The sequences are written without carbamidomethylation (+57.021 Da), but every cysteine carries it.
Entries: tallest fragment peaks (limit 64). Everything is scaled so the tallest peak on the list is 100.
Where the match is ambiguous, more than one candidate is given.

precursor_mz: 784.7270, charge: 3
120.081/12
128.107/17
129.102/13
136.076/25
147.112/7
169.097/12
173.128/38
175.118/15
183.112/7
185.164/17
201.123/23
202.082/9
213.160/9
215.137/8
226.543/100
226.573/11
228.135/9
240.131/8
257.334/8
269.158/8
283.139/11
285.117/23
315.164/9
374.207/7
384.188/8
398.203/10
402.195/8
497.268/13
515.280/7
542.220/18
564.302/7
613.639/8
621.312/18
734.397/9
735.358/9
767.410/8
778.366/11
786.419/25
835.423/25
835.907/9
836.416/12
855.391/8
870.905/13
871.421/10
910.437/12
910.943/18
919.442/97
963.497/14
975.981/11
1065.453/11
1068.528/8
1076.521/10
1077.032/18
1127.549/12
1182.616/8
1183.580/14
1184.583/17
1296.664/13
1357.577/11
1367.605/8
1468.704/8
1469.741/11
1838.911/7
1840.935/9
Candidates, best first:
  VTGGSIPANSGDLGYQTIGCTRK (near certain, 99%)
PTMs: only the fixed ones; Monoisotopic mass: 2351.1540 Da; Mass error: +2.2 ppm; Bonds covered: 11 of 22; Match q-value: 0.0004
Fragment matches:
120.081/12 ?
128.107/17 ?
129.102/13 y1-H2O
136.076/25 imm(Y)
147.112/7 y1
169.097/12 int(PA)
173.128/38 a2
175.118/15 ?
183.112/7 b2-H2O
185.164/17 ?
201.123/23 b2
202.082/9 int(NS)
213.160/9 ?
215.137/8 int(TI)
226.543/100 ?
226.573/11 ?
228.135/9 ?
240.131/8 b3-H2O
257.334/8 ?
269.158/8 ?
283.139/11 int(PAN)
285.117/23 ?
315.164/9 b4
374.207/7 ?
384.188/8 b5-H2O
398.203/10 ?
402.195/8 b5
497.268/13 b6-H2O
515.280/7 b6
542.220/18 int(PANSGD)
564.302/7 ?
613.639/8 ?
621.312/18 y5
734.397/9 y6
735.358/9 ?
767.410/8 ?
778.366/11 ?
786.419/25 ?
835.423/25 ?
835.907/9 ?
836.416/12 ?
855.391/8 ?
870.905/13 ?
871.421/10 ?
910.437/12 y17-H2O++
910.943/18 y17-H2O++ isotope
919.442/97 y17++
963.497/14 y8
975.981/11 y18++
1065.453/11 ?
1068.528/8 ?
1076.521/10 y21++
1077.032/18 ?
1127.549/12 ?
1182.616/8 ?
1183.580/14 y10
1184.583/17 y10 isotope
1296.664/13 y11
1357.577/11 ?
1367.605/8 ?
1468.704/8 y13
1469.741/11 ?
1838.911/7 ?
1840.935/9 ?

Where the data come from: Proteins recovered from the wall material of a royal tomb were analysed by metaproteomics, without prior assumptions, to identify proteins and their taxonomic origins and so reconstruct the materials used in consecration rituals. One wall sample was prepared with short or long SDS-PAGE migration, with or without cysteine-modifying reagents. Sample details: material: tomb wall material. The peptides come from proteins digested with trypsin. The measurements were made on Orbitrap Exploris 480.